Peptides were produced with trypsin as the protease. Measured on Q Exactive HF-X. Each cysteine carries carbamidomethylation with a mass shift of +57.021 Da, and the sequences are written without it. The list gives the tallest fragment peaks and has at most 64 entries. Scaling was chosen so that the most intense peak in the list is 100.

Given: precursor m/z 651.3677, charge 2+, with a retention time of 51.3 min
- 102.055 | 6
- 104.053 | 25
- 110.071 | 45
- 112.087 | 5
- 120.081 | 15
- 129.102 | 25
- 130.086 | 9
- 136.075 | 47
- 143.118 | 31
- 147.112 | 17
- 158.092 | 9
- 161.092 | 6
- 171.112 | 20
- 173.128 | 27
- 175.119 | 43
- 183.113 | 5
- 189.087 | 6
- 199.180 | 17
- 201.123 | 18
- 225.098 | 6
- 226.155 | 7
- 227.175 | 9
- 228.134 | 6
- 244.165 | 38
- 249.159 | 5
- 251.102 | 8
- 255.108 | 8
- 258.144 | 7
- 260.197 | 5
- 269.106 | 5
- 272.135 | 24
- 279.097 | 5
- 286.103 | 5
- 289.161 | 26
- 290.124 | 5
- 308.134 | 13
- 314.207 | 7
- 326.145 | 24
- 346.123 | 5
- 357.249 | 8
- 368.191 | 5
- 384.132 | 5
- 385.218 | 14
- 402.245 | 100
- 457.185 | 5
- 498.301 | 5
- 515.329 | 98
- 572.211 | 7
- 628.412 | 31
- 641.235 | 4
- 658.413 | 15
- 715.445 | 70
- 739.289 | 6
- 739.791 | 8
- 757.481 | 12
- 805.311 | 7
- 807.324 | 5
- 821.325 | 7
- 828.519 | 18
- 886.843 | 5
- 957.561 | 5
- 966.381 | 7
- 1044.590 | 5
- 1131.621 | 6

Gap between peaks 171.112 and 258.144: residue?
For a gap of 87.032, the match is serine (S), with residue mass 87.032.

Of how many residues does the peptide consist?
13 residues in total.

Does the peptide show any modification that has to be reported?
Modifications to report: none.

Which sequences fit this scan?
GLSSEAVTSLLPK [almost certain]

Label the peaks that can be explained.
102.055,Imm-E
129.102,y1-H2O
130.086,y1-NH3
143.118,a2
147.112,y1
171.112,b2
226.155,y2-H2O
244.165,y2
258.144,b3
357.249,y3
658.413,y6
757.481,y7
828.519,y8
957.561,y9
1044.590,y10
1131.621,y11

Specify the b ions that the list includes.
b2 and b3.

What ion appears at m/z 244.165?
That's y2 at m/z 244.165, in other words the last 2 residues (PK), charge 1+.